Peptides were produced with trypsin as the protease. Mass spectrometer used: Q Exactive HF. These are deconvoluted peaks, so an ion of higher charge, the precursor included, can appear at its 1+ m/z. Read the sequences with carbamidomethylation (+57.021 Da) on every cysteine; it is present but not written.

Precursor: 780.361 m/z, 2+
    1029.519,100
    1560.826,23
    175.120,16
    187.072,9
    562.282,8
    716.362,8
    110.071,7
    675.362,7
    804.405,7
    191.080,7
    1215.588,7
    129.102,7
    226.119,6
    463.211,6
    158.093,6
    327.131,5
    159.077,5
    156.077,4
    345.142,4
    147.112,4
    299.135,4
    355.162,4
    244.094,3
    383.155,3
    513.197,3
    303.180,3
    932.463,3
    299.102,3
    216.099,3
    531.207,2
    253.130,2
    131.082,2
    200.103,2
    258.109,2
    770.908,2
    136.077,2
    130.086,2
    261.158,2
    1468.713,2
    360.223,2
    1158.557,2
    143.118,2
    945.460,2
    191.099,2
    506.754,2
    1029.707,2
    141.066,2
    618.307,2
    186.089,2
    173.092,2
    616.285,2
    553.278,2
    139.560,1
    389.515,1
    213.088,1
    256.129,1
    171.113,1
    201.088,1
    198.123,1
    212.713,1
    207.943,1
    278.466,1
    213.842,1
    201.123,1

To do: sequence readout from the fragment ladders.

The neutral mass of the precursor (m/z 780.361, 2+) is 1558.707 Da.

y ladder, starting at 19.018 for water plus a proton, read from the C-terminus:
y1 175.120: +156.102 = R
y 303.180: +128.060 = a gap (could be Q, or A + G, in either order)
y 463.211: +160.031 = C(+57.02)
y 562.282: +99.071 = V
y 675.362: +113.080 = L/I
y 804.405: +129.043 = E
y 932.463: +128.058 = Q
y 1029.519: +97.056 = P
y 1158.557: +129.038 = E
y 1215.588: +57.031 = G
Mass difference, last y ion to MH+: 344.13 = a gap of unknown composition

From the N-terminus, the b series, with one proton (1.007) as its origin:
b 187.072: +186.065 = a gap (could be W, or A + D, or E + G, in either order)
b 244.094: +57.022 = G
b 345.142: +101.048 = T
b 531.207: +186.065 = a gap (could be W, or A + D, or E + G, in either order)

That gives [186.065]GTGEPQELVC[128.060]R; these steps do not settle the rest. Each L may be isoleucine.

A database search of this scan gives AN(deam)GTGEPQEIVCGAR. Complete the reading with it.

186.065 = AN(deam) (calculated 186.064)
128.060 = GA (calculated 128.059)
Its calculated mass is 1558.705 Da, and the precursor gives 1558.707.

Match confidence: near certain
Fragment assignments:
m/z 1029.519: y(9)
m/z 175.120: y(1)
m/z 187.072: b(2)
m/z 562.282: y(5)
m/z 675.362: y(6)
m/z 804.405: y(7)
m/z 1215.588: y(11)
m/z 226.119: int PQ
m/z 463.211: y(4)
m/z 158.093: y(1)-NH3
m/z 327.131: b(4)-H2O
m/z 159.077: a(2)
m/z 345.142: b(4)
m/z 355.162: int EPQ
m/z 244.094: b(3)
m/z 513.197: b(6)-H2O
m/z 303.180: y(3)
m/z 932.463: y(8)
m/z 216.099: a(3)
m/z 531.207: b(6)
m/z 258.109: int QE
m/z 1158.557: y(10)
m/z 506.754: y(9)-NH3++
m/z 198.123: int PQ-CO